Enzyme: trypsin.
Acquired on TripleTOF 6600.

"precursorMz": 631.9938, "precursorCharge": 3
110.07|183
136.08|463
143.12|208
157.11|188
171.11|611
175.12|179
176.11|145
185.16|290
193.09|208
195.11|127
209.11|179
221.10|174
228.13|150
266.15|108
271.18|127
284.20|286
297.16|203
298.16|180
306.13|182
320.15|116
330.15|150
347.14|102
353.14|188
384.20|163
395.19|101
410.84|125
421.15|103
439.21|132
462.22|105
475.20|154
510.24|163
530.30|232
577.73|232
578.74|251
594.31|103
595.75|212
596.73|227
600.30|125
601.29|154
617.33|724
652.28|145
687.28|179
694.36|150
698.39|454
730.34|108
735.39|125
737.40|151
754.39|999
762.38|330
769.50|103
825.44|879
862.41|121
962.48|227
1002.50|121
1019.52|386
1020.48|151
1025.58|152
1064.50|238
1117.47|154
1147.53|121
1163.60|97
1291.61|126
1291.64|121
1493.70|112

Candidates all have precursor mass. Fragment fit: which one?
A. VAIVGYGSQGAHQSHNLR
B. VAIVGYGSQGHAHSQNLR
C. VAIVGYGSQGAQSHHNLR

Candidate B, VAIVGYGSQGHAHSQNLR. Count the b and y ions that match: 6 for A, 9 for B and 5 for C.

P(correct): 99%
Peak assignments: 110.07 [H immonium], 136.08 [Y immonium], 143.12 [a2], 157.11 [y1-H2O], 171.11 [b2], 175.12 [y1], 271.18 [y2-NH3], 530.30 [y4], 600.30 [y5-NH3], 617.33 [y5], 754.39 [y6], 825.44 [y7], 962.48 [y8], 1002.50 [y9-NH3], 1019.52 [y9], 1291.64 [y12], 1493.70 [y14-H2O]